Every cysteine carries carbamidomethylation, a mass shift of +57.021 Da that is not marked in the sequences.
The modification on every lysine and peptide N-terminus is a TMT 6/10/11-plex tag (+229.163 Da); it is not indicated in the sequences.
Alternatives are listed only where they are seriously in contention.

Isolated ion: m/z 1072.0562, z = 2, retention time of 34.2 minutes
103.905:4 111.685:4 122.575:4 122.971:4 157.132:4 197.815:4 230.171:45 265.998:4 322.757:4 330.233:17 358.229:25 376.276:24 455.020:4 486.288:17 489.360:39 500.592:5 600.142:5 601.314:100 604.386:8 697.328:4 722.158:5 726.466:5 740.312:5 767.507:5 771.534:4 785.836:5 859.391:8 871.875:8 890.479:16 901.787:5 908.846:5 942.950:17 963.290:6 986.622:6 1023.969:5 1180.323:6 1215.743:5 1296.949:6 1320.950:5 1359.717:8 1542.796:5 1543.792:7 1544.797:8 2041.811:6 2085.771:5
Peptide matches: {"QQDPSPGSNLGGGDDLK": "90%"}
Mods: only the fixed ones | Calculated mass: 2142.0959 Da | Error: +0.9 ppm | Explained intensity: 63% | Bonds covered: 7 of 16 | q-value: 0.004 | Protein: Core-binding factor subunit beta (Cbfb, Q08024) | Protein's organism: Mus musculus | Observed mass: 2142.098 Da
Peaks accounted for: 376.276 (y(1) +K), 489.360 (y(2) +L), 604.386 (y(3) +D), 890.479 (y(7)), 1542.796 (y(14)), 358.229 (b(1) +Q), 486.288 (b(2) +Q), 601.314 (b(3) +D), 330.233 (a(1)), 230.171 (cleaved tag), 1543.792 (y(14)+i), 1544.797 (y(14)+2i)

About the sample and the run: The origin of the sample is Mus musculus. Digestion enzyme: trypsin. Fragmentation: HCD; instrument: Q Exactive.